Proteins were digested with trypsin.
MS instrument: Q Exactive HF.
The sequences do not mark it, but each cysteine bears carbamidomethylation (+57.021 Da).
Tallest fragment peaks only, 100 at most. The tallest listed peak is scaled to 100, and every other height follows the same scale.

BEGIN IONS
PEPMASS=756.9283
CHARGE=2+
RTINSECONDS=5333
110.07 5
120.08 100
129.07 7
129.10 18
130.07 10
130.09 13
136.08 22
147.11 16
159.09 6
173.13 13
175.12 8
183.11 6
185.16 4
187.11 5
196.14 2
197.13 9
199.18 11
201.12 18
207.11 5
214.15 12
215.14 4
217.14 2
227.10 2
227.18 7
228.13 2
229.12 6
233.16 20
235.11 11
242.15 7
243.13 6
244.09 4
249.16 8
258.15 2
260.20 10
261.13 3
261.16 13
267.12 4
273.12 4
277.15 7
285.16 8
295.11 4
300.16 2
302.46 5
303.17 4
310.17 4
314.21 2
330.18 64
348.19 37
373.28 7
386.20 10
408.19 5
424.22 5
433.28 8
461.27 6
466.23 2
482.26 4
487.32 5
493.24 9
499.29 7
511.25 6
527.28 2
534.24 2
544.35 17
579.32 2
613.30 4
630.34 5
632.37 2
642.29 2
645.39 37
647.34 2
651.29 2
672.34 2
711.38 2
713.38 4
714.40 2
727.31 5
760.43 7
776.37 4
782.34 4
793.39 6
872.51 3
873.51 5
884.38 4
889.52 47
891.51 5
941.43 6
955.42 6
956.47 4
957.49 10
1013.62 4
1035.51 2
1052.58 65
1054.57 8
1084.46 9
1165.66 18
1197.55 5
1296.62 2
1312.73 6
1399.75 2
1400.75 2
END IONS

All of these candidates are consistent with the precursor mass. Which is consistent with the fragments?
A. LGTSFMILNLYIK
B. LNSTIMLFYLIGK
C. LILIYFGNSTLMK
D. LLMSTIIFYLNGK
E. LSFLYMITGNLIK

(E)

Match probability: 99%
Fragment assignments: 120.08 [imm(F)], 129.10 [y1-H2O], 130.09 [y1-NH3], 136.08 [imm(Y)], 147.11 [y1], 173.13 [a2], 183.11 [b2-H2O], 197.13 [int IT-H2O], 199.18 [int LI-CO], 201.12 [b2], 207.11 [int SF-CO], 215.14 [int IT], 227.18 [int LI], 228.13 [int NL], 233.16 [int FL-CO], 235.11 [int SF], 249.16 [int LY-CO], 260.20 [y2], 261.16 [int FL], 267.12 [int YM-CO], 273.12 [int TGN], 277.15 [int LY], 285.16 [int GNL], 295.11 [int YM], 330.18 [b3-H2O], 348.19 [b3], 373.28 [y3], 386.20 [int ITGN], 408.19 [int LYM], 424.22 [int FLY], 433.28 [a4], 461.27 [b4], 487.32 [y4], 511.25 [int SFLY], 544.35 [y5], 645.39 [y6], 889.52 [y8], 1052.58 [y9], 1165.66 [y10], 1312.73 [y11]